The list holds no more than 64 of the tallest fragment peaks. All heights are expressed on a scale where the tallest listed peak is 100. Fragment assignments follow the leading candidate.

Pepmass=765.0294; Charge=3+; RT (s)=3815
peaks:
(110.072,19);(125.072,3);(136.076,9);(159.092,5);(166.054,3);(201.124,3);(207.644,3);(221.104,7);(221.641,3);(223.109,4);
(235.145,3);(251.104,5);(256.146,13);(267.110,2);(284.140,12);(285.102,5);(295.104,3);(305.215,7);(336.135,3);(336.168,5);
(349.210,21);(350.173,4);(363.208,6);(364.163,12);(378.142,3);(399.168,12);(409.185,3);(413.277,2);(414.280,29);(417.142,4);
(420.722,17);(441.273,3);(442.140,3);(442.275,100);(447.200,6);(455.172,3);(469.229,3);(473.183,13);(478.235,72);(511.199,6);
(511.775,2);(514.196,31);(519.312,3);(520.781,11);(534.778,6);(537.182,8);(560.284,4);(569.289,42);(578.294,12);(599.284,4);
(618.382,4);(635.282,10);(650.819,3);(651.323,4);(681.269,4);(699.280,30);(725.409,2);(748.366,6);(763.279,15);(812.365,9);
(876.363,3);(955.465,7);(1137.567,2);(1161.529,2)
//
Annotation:
166.054  y1
537.182  y4
763.279  y6
876.363  y7
442.275  b1
221.641  b1++
725.409  b3
363.208  b3++
420.722  b4++
955.465  b5
478.235  b5++
534.778  b6++
578.294  b7++
473.183  y4-CH4SO
699.280  y6-CH4SO
812.365  y7-CH4SO
1161.529  y10-CH4SO
469.229  b5-H2O++
1137.567  b7-H2O
569.289  b7-H2O++
650.819  b8-H2O++
414.280  a1
201.124  internal-IS
223.109  internal-SY-CO
251.104  internal-SY
256.146  internal-PW-CO
267.110  internal-EH
284.140  internal-PW
285.102  internal-HM[+15.9949]
350.173  internal-SYV
364.163  internal-PEH
399.168  internal-PWD
417.142  internal-WDD
511.199  internal-PEHM[+15.9949]
514.196  internal-PWDD
110.072  H immonium
136.076  Y immonium
159.092  W immonium
305.215  tag ion
651.323  b8-H2O++ M+1
Interpretation: [+304.2071]-HPWDDISYVLPEHM[+15.9949]SM[+15.9949] [99%]
Mods: a TMTpro tag on the N-terminus, oxidation on M14 and oxidation on M16
Precursor error: +6.4 ppm
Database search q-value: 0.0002
Protein match: ATP-citrate synthase (Acly, Q91V92)
Species: Mus musculus
Precursor neutral mass: 2292.066 Da

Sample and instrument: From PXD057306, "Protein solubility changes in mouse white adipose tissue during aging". Sample: Mus musculus. Sample details: run type: fraction series; material: white adipose tissue; fraction: basic pH reverse phase fraction 34. Proteolysis was carried out with trypsin. Spectra from Q Exactive HF, fragmentation method HCD.